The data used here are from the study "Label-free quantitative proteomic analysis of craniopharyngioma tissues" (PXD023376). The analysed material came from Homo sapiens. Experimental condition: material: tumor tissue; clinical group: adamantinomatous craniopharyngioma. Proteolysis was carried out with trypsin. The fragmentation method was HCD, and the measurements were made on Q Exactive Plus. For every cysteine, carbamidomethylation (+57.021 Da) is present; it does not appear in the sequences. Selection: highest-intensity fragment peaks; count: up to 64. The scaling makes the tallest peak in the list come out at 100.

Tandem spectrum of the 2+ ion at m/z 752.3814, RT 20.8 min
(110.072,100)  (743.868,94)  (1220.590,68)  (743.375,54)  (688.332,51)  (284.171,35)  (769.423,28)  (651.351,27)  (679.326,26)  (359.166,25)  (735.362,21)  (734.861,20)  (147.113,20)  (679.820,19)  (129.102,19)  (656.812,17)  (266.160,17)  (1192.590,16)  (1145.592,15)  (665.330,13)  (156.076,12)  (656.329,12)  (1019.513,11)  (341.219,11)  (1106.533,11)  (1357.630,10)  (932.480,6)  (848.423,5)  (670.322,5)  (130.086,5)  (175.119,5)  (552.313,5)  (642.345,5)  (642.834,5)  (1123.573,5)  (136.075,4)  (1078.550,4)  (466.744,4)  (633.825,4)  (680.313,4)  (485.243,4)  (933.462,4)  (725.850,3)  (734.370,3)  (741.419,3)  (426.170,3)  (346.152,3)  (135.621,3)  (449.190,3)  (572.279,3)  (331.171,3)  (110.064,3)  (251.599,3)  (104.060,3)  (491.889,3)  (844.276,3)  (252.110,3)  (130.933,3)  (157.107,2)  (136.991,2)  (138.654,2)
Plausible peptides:
1. SDRPTVIYSSNHK, near certain
Mods: none
Formula: C64H102N20O22
Theoretical neutral mass: 1502.7478 Da
Mass error: +0.3 ppm
Intensity explained: 73%
Backbone bonds with an ion: 9 of 12
Observed mass: 1502.748 Da
Specificity: one end was not made by the enzyme
Order not fixed by the main ion series: S1-D2, P4-V6
Peak annotations:
* 110.07 = Imm-H
* 129.10 = y1-18
* 130.09 = y1-17
* 136.08 = Imm-Y
* 147.11 = y1
* 252.11 = internal NH
* 266.16 = y2-18
* 284.17 = y2
* 331.17 = a3
* 359.17 = b3
* 426.17 = internal SSNH
* 466.74 = b8^2+
* 485.24 = y4
* 572.28 = y5
* 642.35 = y11-18^2+
* 642.83 = y11-17^2+
* 651.35 = y11^2+
* 656.33 = b6
* 670.32 = b12-18^2+
* 679.33 = b12^2+
* 741.42 = a7
* 743.38 = prec-18^2+
* 743.87 = prec-17^2+
* 769.42 = b7
* 848.42 = y7
* 932.48 = b8
* 1019.51 = b9
* 1078.55 = a10
* 1106.53 = b10
* 1145.59 = y10
* 1192.59 = a11
* 1220.59 = b11